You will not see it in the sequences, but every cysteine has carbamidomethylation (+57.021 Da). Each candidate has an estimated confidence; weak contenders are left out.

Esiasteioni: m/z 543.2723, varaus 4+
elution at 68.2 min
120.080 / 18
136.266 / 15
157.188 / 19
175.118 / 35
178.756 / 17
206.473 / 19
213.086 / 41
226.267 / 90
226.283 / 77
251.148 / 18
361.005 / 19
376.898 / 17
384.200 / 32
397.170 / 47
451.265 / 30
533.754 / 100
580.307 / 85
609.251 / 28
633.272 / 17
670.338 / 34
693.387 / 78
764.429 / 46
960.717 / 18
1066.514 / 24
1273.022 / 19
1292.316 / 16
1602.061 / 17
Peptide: LHAHPNPPSDPDQALEYLR, secure
Mods: none; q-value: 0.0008; Observed mass: 2169.060 Da; Specificity: one end was not made by the enzyme
Ions assigned:
- y1, 175.118
- int DP, 213.086
- b2, 251.148
- b7^2+, 384.200
- int PPSD, 397.170
- y3, 451.265
- b10^2+, 533.754
- y4, 580.307
- int PPSDPD, 609.251
- b6, 670.338
- y5, 693.387
- y6, 764.429
- b10, 1066.514

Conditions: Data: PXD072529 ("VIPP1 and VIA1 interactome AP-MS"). Species listed for the study: Synechocystis sp. PCC 6803 and Chlamydomonas reinhardtii. Sample details: extract: co-immunoprecipitation eluate, in-gel trypsin digest. Peptides were produced with trypsin as the protease. Which fragmentation method? HCD.